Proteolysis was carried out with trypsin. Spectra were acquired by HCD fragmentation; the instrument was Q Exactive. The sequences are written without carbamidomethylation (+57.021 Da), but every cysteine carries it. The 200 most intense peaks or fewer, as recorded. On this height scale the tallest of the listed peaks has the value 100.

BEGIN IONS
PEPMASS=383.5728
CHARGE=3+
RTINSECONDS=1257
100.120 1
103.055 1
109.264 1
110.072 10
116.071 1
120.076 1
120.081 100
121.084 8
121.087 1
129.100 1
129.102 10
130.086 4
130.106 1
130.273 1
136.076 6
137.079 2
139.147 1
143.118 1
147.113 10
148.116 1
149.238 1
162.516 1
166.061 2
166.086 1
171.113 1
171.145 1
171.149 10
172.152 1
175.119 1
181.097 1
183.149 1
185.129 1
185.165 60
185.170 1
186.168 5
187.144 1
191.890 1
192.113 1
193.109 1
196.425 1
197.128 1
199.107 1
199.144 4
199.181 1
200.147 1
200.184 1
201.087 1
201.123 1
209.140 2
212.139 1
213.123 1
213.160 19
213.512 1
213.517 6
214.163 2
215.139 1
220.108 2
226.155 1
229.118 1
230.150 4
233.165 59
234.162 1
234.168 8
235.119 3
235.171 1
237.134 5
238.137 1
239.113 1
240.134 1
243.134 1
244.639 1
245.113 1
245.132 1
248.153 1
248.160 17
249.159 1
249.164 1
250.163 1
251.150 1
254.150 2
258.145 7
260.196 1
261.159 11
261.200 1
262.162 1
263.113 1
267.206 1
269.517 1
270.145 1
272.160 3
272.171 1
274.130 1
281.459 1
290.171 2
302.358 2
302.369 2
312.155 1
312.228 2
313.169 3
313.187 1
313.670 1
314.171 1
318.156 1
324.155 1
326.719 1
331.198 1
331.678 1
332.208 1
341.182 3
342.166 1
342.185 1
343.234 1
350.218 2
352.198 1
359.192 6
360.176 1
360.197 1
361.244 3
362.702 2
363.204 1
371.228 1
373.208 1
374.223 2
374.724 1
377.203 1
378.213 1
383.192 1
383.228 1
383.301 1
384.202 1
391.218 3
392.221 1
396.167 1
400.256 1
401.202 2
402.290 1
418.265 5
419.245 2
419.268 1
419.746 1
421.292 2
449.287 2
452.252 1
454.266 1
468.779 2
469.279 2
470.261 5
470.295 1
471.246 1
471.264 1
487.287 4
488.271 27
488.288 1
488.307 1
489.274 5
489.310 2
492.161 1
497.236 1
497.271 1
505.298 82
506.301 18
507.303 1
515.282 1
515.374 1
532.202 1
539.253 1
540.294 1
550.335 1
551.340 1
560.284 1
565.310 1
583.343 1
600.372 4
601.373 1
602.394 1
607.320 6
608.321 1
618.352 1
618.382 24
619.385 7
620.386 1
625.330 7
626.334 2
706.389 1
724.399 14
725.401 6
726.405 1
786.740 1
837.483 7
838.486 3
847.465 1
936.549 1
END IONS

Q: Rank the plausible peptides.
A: LVVIVHPTE(+14.02)K, highly likely

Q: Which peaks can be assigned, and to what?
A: H immonium (110.072); y1-H2O (129.102); y1-NH3 (130.086); y1-H2O M+1 (130.106); y1 (147.113); y1 M+1 (148.116); a2 (185.165); a2 M+1 (186.168); b2 (213.160); b2 M+1 (214.163); y4++ (244.639); y2-H2O (272.160); y2 (290.171); b3 (312.228); y5++ (313.169); y5++ M+1 (313.670); y5++ M+2 (314.171); internal PTE(+14.02)-H2O (324.155); internal PTE(+14.02) (342.166); internal IVH (350.218); y6++ (362.702); y6++ M+1 (363.204); y3-H2O (373.208); y3 (391.218); y3 M+1 (392.221); y7++ (419.245); y7++ M+1 (419.746); internal VIVH (449.287); y8++ (468.779); y8++ M+1 (469.279); y4-H2O (470.261); y4-NH3 (471.246); y4-H2O M+1 (471.264); y4 (488.271); y4 M+1 (489.274); y5-H2O (607.320); y5-H2O M+1 (608.321); y5 (625.330); y5 M+1 (626.334); y6-H2O (706.389); y6 (724.399); y6 M+1 (725.401); y6 M+2 (726.405); y7 (837.483); y7 M+1 (838.486); y8 (936.549)

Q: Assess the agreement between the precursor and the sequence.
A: With a calculated m/z of 383.5728, the error comes to +0.1 ppm.

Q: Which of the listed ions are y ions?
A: y1, y2, y3, y4, y5, y6, y7 and y8.

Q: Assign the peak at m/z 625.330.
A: The ion at m/z 625.330 is y5, corresponding to the last 5 residues (HPTEK), charge 1+.

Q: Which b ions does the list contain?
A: b2 and b3.